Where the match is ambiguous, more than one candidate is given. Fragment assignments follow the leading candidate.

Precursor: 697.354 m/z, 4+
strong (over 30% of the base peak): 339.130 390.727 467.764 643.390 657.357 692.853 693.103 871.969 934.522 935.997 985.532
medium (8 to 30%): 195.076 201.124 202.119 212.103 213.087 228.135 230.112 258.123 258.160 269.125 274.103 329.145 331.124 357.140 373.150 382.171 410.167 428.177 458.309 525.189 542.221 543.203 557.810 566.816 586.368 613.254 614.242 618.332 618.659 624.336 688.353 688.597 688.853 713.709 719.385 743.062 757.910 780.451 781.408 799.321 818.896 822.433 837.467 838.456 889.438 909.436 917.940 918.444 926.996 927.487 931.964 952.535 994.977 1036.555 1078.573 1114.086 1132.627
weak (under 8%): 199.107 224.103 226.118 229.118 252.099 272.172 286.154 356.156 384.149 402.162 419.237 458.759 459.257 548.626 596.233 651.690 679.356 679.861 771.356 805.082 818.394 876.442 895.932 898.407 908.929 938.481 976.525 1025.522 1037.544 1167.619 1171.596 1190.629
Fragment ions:
458.309	y(4)
586.368	y(5)
643.390	y(6)
780.451	y(7)
390.727	y(7)^2
837.467	y(8)
419.237	y(8)^2
934.522	y(9)
467.764	y(9)^2
1132.627	y(11)
566.816	y(11)^2
679.861	y(13)^2
757.910	y(14)^2
822.433	y(15)^2
548.626	y(15)^3
871.969	y(16)^2
935.997	y(17)^2
624.336	y(17)^3
985.532	y(18)^2
657.357	y(18)^3
1078.573	y(19)^2
719.385	y(19)^3
1114.086	y(20)^2
743.062	y(20)^3
1171.596	y(21)^2
781.408	y(21)^3
805.082	y(22)^3
230.112	b(2)
459.257	y(9)-NH3^2
557.810	y(11)-H2O^2
926.996	y(17)-H2O^2
927.487	y(17)-NH3^2
976.525	y(18)-H2O^2
212.103	b(2)-H2O
213.087	b(2)-NH3
269.125	b(3)-H2O
356.156	b(4)-H2O
357.140	b(4)-NH3
428.177	b(5)-NH3
542.221	b(6)-H2O
543.203	b(6)-NH3
613.254	b(7)-H2O
614.242	b(7)-NH3
898.407	b(9)-H2O
818.896	b(15)-H2O^2
917.940	b(17)-H2O^2
994.977	b(19)-H2O^2
202.119	a(2)
692.853	p-H2O^4
693.103	p-NH3^4
199.107	int PT
201.124	int VE-CO
228.135	int VQ
229.118	int VE
258.123	int AW
258.160	int WV-CO
274.103	int SAD
286.154	int WV
331.124	int GSAD
373.150	int DAW
918.444	b(17)-H2O^2 13C
Putative peptide: QTGSADAWVQVERPEPTPGHGQALVR
Reliability: 0.99
Lower-ranked matches: -
Mods: none; Monoisotopic mass: 2785.3896 Da; Explained intensity: 76%; Bond coverage: 18 of 25; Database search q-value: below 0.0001; Protein: Oxidoreductase, zinc-binding dehydrogenase family (MXAN_2282, Q1DA20); Location: 8-33; Stretches of unproven order: Q1-T2, G3-S4, P14-E15, P16-T17, A23-R26

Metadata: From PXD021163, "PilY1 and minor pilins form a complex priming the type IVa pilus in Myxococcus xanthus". The sample comes from Myxococcus xanthus DK 1622. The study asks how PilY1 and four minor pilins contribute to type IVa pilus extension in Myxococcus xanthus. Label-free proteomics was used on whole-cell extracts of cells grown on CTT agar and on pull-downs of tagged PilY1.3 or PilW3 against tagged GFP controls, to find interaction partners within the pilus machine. Experimental condition: strain: DK1622 derivative. Cleaved with trypsin. The data come from Q Exactive.